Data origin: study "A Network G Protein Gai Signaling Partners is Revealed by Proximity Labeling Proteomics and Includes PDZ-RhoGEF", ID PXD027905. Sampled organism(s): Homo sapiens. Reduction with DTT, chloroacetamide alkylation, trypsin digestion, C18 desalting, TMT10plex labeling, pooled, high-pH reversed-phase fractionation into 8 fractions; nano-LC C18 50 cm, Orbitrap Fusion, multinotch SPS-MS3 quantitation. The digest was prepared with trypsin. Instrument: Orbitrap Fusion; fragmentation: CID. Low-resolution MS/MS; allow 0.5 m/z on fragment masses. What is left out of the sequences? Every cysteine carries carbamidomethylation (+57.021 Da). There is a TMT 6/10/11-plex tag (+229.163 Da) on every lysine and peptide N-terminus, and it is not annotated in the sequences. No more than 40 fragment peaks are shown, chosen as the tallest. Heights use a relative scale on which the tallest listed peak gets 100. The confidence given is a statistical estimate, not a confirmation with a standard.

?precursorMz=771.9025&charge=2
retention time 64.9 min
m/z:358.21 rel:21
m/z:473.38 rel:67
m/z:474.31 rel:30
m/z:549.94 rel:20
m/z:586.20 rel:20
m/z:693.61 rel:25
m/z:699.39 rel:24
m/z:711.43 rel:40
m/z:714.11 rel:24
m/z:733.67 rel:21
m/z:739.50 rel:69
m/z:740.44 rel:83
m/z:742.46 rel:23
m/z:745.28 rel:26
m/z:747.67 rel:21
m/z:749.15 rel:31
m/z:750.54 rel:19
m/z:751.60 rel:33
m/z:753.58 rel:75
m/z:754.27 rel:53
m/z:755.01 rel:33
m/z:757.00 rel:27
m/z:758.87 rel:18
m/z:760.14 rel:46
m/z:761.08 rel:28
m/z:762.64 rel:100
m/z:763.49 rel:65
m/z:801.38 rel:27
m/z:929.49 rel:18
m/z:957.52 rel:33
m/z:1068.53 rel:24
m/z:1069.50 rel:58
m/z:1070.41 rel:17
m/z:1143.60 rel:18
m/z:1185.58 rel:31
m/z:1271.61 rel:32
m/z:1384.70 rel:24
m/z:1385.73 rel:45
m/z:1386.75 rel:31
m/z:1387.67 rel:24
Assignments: 801.38 y8; 929.49 y9 +Q; 1185.58 y11 +QQ; 358.21 b1 +Q; 742.46 b4 +QQQ; 957.52 b7 +SGA; 1143.60 b8 +W; 1271.61 b10 +GA; 586.20 y5 or a3; 762.64 parent-H2O(2+)
Call: QQQQSGAWGAPR
Assignment confidence: high
Modifications: only the fixed ones; Calculated monoisotopic mass: 1541.7902 Da; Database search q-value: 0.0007; Measured neutral mass: 1541.790 Da; Order taken from the database: S5-A7, G9-A10, P11-R12